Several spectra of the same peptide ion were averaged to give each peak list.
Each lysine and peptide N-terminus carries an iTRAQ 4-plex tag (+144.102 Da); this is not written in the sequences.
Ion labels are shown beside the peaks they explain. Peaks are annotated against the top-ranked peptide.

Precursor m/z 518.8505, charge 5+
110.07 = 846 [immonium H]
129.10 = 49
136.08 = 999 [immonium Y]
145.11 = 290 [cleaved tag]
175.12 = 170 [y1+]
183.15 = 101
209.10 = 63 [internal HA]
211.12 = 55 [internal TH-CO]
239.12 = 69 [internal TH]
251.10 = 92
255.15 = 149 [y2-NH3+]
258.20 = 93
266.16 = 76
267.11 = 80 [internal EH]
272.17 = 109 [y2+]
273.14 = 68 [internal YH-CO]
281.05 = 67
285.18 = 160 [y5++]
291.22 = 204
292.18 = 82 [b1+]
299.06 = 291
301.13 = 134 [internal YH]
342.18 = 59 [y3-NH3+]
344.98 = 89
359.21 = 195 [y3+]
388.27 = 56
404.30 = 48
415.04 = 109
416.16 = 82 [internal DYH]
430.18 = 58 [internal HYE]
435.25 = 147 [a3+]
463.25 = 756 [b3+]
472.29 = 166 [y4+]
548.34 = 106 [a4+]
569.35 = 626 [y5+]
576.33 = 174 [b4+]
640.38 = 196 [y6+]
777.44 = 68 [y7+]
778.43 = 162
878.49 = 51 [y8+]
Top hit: FGNIYDYHYEHETHAPLSPR 99%
PTMs: only the fixed ones; Formula: C116[13C]3H164N31[15N]O34

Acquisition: The specimen is from Plasmodium falciparum. Fragmentation type: HCD.